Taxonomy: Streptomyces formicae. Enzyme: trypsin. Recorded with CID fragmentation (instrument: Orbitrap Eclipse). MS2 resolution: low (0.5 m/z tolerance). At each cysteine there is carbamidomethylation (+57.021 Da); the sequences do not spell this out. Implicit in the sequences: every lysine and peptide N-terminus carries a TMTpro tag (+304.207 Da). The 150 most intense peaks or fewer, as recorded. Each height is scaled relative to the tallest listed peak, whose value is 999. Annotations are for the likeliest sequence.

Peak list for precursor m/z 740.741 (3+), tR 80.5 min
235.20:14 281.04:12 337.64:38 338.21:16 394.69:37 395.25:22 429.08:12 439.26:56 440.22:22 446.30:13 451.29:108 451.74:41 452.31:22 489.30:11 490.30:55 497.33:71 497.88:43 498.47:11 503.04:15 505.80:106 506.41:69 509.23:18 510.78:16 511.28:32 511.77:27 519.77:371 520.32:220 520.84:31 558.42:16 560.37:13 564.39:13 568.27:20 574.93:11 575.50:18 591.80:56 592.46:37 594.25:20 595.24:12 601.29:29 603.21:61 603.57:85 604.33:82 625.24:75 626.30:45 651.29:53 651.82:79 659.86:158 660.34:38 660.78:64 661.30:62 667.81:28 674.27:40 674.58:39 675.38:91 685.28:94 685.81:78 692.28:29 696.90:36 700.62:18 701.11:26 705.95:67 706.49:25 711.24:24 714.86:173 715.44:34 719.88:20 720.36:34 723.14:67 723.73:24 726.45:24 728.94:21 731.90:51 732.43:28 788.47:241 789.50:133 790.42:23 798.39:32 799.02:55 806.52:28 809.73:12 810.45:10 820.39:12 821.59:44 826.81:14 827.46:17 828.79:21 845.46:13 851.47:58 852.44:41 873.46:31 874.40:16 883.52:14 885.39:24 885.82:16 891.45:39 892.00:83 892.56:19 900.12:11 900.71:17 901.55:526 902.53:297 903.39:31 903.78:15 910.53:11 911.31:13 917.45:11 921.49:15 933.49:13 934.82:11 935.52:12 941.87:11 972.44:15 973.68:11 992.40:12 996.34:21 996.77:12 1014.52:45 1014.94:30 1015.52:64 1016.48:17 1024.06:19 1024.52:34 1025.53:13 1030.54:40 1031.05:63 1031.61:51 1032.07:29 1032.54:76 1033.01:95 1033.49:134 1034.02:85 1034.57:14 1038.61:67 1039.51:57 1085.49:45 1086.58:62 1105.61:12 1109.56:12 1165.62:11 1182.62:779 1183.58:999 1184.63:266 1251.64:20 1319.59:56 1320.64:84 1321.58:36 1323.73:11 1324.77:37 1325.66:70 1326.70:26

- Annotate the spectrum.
  y3 (439.26), y5 (625.24), y7 (851.47), y9 (1085.49), y10 (1182.62), y11 (1319.59), b3 (490.30), b6 (788.47), b7 2+ (451.29), b8 (1038.61), b8 2+ (519.77), b11 2+ (685.28), b4 or b10 2+ (603.57), b7 or y16 2+ (901.55), y3 13C (440.22), b6 13C (789.50), y7 13C (852.44)

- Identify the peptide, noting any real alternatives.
  * GGALANLHPAYLLGETYR (confidence 99%)

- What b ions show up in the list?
  b3, b6, b7, b8 and b11.

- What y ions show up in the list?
  y3, y5, y7, y9, y10 and y11.